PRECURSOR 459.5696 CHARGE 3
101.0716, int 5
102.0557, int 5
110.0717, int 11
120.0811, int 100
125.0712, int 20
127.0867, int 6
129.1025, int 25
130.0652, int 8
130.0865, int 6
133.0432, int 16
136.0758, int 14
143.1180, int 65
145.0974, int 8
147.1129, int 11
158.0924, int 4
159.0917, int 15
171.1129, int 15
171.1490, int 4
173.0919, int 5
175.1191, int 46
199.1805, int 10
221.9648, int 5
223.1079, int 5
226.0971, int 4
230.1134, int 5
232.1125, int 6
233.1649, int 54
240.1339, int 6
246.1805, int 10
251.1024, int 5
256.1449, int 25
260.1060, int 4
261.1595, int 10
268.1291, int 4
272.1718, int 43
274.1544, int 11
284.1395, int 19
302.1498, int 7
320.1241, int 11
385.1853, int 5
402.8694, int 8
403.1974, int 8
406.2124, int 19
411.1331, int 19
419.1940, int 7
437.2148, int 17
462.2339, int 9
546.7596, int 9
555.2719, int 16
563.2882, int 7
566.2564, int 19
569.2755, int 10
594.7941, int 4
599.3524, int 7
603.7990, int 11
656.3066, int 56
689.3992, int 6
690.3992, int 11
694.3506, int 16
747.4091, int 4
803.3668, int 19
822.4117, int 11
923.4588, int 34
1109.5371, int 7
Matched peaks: y1 +R (175.1191), y3 +FD (437.2148), y4 +E (566.2564), y5 +K (694.3506), y6 +Q (822.4117), y7 +T (923.4588), y7^2+ (462.2339), y8 +W (1109.5371), y8^2+ (555.2719), y9^2+ +P (603.7990), y9^3+ (402.8694), b2 +AV (171.1129), y1-NH3 (158.0924), y6-NH3^2+ (403.1974), y8-NH3^2+ (546.7596), y9-H2O^2+ (594.7941), a2 (143.1180), int. TQ (230.1134), int. PW-CO (256.1449), int. PW (284.1395), int. PWT (385.1853), immonium Q (101.0716), immonium E (102.0557), immonium F (120.0811), immonium W (159.0917)
Proposed sequence: AVPWTQKEFDR
Estimated probability: 99%
Precursor mass error: -1.1 ppm
Explained intensity: 49%
Protein match: UDP-glucuronosyltransferase 1A4 (UGT1A4, P22310)
Order taken from the database: A1-V2, F9-D10

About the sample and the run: The sample derives from Homo sapiens. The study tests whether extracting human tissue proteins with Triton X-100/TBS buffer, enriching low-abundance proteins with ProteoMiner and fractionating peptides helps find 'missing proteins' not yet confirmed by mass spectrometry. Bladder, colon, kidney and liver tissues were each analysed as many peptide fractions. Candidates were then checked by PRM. Conditions of this sample: material: liver tissue; method: LC-MS/MS, Q Exactive HF. Method used for fragmentation: HCD.